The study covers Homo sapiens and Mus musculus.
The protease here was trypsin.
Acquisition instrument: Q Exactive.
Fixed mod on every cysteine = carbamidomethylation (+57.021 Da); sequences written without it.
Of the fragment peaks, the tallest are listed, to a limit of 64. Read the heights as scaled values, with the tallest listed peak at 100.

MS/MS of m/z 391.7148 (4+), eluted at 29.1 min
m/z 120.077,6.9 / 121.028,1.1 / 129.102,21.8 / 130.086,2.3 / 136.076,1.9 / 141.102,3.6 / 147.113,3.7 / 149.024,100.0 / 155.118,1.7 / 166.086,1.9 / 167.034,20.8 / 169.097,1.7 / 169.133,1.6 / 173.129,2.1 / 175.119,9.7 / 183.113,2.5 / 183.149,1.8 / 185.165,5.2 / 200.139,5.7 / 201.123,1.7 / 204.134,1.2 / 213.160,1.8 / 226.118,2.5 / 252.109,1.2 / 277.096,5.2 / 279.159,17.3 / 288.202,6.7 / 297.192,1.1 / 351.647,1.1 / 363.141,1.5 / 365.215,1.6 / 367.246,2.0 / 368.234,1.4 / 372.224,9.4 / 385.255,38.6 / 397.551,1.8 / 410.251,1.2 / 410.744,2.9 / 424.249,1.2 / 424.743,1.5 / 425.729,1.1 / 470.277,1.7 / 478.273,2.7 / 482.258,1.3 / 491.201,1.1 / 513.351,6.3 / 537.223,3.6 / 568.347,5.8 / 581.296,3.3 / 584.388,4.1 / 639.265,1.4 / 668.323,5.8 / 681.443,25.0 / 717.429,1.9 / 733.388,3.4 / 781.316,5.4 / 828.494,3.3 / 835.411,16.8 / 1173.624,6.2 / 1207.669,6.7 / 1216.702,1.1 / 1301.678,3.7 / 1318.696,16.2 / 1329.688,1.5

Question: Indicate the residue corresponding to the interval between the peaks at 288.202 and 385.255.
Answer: It works out to 97.053, which fits proline (P) (residue mass 97.053).

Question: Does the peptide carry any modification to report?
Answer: None.

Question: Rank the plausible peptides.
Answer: NLENHQFPAKPLR
Certainty: near certain, 99%
Other contenders: none found

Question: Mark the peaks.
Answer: 175.119 (y1), 288.202 (y2), 385.255 (y3), 513.351 (y4), 584.388 (y5), 681.443 (y6), 365.215 (y9 3+), 1207.669 (y10), 367.246 (y3-H2O), 470.277 (y8-NH3 2+), 1318.696 (y11-H2O), 581.296 (b10-H2O 2+), 200.139 (a2), 297.192 (PAK internal)

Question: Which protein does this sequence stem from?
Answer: Palmitoyltransferase ZDHHC2 (ZDHHC2, Q9UIJ5, Homo sapiens), residues 317 to 329.

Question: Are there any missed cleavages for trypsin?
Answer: Zero missed sites.

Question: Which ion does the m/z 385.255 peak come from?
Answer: The peak at m/z 385.255 is the ion y3, which here means the last 3 residues (PLR), charge 1+.

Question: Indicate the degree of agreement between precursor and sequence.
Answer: A theoretical m/z of 391.7152 puts the error at -1.1 ppm.